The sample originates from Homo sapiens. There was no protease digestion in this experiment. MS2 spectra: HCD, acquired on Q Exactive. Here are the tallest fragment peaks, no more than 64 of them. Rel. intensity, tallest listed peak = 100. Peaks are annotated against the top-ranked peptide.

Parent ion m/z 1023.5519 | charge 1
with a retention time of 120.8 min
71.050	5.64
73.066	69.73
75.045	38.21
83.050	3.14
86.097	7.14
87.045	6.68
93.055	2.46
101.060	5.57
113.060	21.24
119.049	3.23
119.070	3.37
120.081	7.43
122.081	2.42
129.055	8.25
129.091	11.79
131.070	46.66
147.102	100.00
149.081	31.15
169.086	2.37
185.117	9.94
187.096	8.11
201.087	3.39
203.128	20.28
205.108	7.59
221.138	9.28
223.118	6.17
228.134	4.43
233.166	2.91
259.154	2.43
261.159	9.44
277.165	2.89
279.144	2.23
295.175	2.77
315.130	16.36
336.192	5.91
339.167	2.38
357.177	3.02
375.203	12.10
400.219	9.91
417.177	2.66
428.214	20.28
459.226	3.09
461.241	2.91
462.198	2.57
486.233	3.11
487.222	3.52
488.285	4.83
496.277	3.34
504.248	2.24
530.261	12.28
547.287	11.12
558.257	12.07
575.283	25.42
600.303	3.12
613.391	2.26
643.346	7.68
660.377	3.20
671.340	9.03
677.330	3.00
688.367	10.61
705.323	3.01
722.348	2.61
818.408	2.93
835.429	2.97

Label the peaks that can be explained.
{"y3": 336.192, "b2": 201.087, "b3": 315.130, "b4": 428.214, "b5": 575.283, "b6": 688.367, "b7": 835.429, "b5-NH3": 558.257, "b6-NH3": 671.340, "b7-NH3": 818.408, "a4": 400.219, "a5": 547.287, "a6": 660.377, "L/I immonium": 86.097, "F immonium": 120.081}

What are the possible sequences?
AENLFIFGL
Probability: 99%

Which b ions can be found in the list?
b2, b3, b4, b5, b6 and b7.

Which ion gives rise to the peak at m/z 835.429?
Peak m/z 835.429 -> b7: the first 7 residues (AENLFIF), charge 1+.

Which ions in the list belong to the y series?
y3.

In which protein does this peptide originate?
Glycogen phosphorylase, brain form (PYGB, P11216), residues 706 to 714.